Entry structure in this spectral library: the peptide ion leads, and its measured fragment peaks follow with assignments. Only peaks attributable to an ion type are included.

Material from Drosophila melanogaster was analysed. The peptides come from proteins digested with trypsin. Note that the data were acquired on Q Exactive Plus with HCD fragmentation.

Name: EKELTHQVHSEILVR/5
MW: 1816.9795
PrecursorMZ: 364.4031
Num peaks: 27
158.093 6 y1-NH3
175.119 38 y1
194.140 2 y3 2+
197.128 3 int(LT-H2O)
199.071 2 int(SE-H2O)
199.180 7 int(IL-CO)
215.139 3 int(LT)
217.082 3 int(SE)
227.175 3 int(IL)
240.134 7 b2-H2O
257.161 7 y2-NH3
258.144 2 b2
274.187 100 y2
368.193 2 b9 3+
369.177 2 b3-H2O
387.271 18 y3
397.204 4 b10 3+
440.220 17 b11 3+
466.241 3 int(THQV)
542.781 8 b9-H2O 2+
551.786 6 b9 2+
586.297 6 b10-H2O 2+
586.799 6 b10-H2O 2+ isotope
595.302 5 b10 2+
650.818 16 b11-H2O 2+
659.823 20 b11 2+
947.496 2 b8-H2O
Match confidence: 0.99

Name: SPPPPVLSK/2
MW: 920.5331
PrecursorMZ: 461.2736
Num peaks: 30
70.066 63 imm. P
72.082 31 imm. V
84.081 22 imm. K-NH3
86.097 100 imm. L/I
129.103 29 y1-H2O
130.086 6 y1-NH3
147.113 16 y1
157.097 98 a2
167.082 4 b2-H2O
173.129 16 int(LS-CO)
183.113 4 int(LS-H2O)
185.092 56 b2
185.165 9 int(VL-CO)
195.113 4 int(PP)
201.123 9 int(LS)
213.160 5 int(VL)
215.139 4 y4-NH3 2+
234.145 4 y2
264.134 6 b3-H2O
282.144 4 b3
320.705 8 y6 2+
369.232 34 y7 2+
391.234 3 int(PPPV)
417.758 15 y8 2+
504.318 3 int(PPPVL)
543.349 7 y5
591.349 3 int(PPPVLS)
640.404 28 y6
719.445 4 y7-H2O
737.456 78 y7
Match confidence: 0.99

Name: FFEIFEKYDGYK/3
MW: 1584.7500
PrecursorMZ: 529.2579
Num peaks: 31
120.081 100 imm. F
129.102 13 y1-H2O
130.087 5 y1-NH3
136.076 5 imm. Y
147.113 8 y1
215.139 10 int(EI-CO)
233.166 2 int(IF-CO)
243.134 3 int(EI)
249.124 7 int(FE-CO)
261.160 1 int(IF)
267.149 21 a2
277.118 11 int(FE)
295.144 5 b2
367.198 7 y3
390.204 2 int(FEI)
424.188 1 b3
442.713 1 y7-H2O 2+
482.225 2 y4
525.252 8 y8 2+
536.236 1 int(EKYD)
581.793 7 y9 2+
582.298 9 y9 2+ isotope
637.308 8 y10-H2O 2+
645.287 5 y5
646.316 9 y10 2+
719.848 11 y11 2+
773.381 5 y6
884.419 1 y7-H2O
902.426 4 y7
1049.494 11 y8
1162.576 2 y9
Match confidence: 0.99

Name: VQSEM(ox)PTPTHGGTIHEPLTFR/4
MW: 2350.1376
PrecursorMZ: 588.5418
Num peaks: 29
175.119 23 y1
200.140 7 a2
211.108 22 b2-NH3
216.098 7 int(GGT)
228.135 43 b2
317.189 13 y5 2+
322.188 7 y2
346.107 7 int(SEM(ox)-H2O)
364.117 16 int(SEM(ox))
423.234 11 y3
450.240 10 y7 2+
521.608 14 y14 3+
536.320 6 y4
614.327 14 y11 2+
633.372 100 y5
636.652 16 y17 3+
682.857 27 y12 2+
708.676 18 y19 3+
733.383 6 y13 2+
762.414 23 y6
772.902 6 y14-H2O 2+
773.402 10 y14-H2O 2+ isotope
781.908 71 y14 2+
832.431 9 y15 2+
832.932 12 y15 2+ isotope
871.955 14 y16-H2O 2+
880.957 70 y16 2+
899.474 15 y7
1227.653 12 y11
Match confidence: 0.99